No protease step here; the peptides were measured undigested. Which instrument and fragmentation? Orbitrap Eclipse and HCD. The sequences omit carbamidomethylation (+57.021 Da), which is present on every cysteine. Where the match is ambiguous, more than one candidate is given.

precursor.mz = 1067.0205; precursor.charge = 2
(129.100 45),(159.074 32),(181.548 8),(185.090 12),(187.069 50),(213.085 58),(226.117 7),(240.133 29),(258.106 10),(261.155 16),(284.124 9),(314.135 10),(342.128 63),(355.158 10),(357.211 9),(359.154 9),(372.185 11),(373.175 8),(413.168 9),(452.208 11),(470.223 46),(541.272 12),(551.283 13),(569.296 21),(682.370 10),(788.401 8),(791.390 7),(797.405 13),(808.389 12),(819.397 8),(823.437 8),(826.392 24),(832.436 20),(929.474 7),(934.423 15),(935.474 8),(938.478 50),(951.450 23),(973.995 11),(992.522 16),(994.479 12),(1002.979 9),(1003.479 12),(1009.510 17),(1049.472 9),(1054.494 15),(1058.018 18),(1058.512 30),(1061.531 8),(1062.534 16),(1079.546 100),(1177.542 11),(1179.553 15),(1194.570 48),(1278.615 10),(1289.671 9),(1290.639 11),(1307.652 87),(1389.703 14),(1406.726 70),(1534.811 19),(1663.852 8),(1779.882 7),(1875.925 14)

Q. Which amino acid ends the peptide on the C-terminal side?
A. K (lysine).

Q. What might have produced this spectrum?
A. DAAPDEKVLDSGFREIENK
Chance of being right: 99%

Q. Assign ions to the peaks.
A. y9 = 1079.546, y11 = 1307.652, y12 = 1406.726, internal-PDE = 342.128, internal-PD = 213.085, y16(2+) = 938.478, b2 = 187.069, y10 = 1194.570, internal-PDEK = 470.223, y1-18 = 129.100, a2 = 159.074, precursor-17(2+) = 1058.512, internal-AAP = 240.133, b8 = 826.392, y14(2+) = 832.436, y13 = 1534.811, precursor-18(2+) = 1058.018, y18(2+) = 1009.510, y2 = 261.155, y8 = 992.522, y9-17 = 1062.534, b10 = 1054.494, y16 = 1875.925, y12-17 = 1389.703, internal-PD-28 = 185.090, b8-18 = 808.389, y3-18 = 372.185, y11-17 = 1290.639, y17(2+) = 973.995, y10-17 = 1177.542, internal-PDEKVL = 682.370, b3 = 258.106, b4 = 355.158, y11-18 = 1289.671, internal-APDE = 413.168, internal-EKV = 357.211, internal-APD = 284.124, y9-18 = 1061.531, y3-17 = 373.175, y14 = 1663.852, y14-18(2+) = 823.437, y16-18(2+) = 929.474